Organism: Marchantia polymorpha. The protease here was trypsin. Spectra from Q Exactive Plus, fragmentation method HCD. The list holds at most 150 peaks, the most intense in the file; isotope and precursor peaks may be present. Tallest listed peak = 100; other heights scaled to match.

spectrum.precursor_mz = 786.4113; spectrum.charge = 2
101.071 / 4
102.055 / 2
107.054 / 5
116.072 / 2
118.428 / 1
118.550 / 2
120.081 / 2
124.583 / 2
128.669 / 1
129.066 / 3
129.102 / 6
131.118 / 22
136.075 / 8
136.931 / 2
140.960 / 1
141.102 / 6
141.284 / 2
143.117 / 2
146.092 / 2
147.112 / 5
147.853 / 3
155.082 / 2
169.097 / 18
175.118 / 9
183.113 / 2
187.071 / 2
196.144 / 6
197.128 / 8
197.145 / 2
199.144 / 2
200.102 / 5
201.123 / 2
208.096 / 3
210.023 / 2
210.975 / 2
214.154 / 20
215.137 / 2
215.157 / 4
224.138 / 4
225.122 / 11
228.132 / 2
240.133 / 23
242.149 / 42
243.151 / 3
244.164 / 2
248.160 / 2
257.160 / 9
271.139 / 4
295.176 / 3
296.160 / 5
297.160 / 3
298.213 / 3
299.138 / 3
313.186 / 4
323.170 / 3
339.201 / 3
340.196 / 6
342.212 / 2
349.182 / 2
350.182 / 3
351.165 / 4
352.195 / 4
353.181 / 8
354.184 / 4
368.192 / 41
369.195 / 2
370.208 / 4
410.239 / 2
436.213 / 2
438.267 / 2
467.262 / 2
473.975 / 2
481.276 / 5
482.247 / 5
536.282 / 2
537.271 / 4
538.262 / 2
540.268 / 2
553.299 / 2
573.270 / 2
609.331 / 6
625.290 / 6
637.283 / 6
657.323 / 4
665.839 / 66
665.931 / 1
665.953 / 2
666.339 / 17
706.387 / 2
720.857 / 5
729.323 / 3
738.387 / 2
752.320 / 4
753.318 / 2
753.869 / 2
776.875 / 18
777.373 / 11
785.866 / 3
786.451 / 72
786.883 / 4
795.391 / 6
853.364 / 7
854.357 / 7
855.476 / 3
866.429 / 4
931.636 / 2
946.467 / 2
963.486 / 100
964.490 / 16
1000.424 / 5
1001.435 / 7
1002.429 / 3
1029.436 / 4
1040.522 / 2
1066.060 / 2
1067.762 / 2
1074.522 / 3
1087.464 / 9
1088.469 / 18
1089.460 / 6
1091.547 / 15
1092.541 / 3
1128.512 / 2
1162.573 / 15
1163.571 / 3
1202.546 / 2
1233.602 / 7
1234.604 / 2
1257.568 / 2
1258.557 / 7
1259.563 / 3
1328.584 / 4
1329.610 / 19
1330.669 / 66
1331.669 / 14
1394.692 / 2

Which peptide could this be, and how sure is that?
LQPAAQPAGISFSER [almost certain, 99%]

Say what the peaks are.
ion	m/z
y9	963.49
y13²⁺	665.84
y13	1330.67
b2	242.15
internal QPAA	368.19
internal PAA	240.13
a2	214.15
internal PA	169.10
y13²⁺+i	666.34
y9+i	964.49
y11	1162.57
y10	1091.55
y13+i	1331.67
b2-NH3	225.12
y1	175.12
y5	625.29
y7	795.39
b6	609.33
internal PA-CO	141.10
b5	481.28
y14-H2O²⁺	720.86
y9²⁺	482.25
internal AQ	200.10
y13-NH3²⁺	657.32
y8	866.43
b2-H2O	224.14
Imm-Q	101.07
a2+i	215.16
internal AAQ	271.14
y10-H2O²⁺	537.27
y10-NH3	1074.52
b3	339.20
b2+i	243.15
y10+i	1092.54
y11+i	1163.57
internal AG	129.07
y4	538.26
y9-NH3	946.47
internal IS	201.12
internal PAAQPA	536.28
b4	410.24
Imm-F	120.08
internal QPAA+i	369.20
b7	706.39
internal IS-H2O	183.11
Imm-E	102.06

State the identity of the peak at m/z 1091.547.
The ion at m/z 1091.547 is y10, corresponding to the last 10 residues (QPAGISFSER), charge 1+.

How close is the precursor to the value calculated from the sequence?
We calculate m/z 786.4125, so the error is -1.5 ppm.

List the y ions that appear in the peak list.
y1, y4, y5, y7, y8, y9, y10, y11 and y13.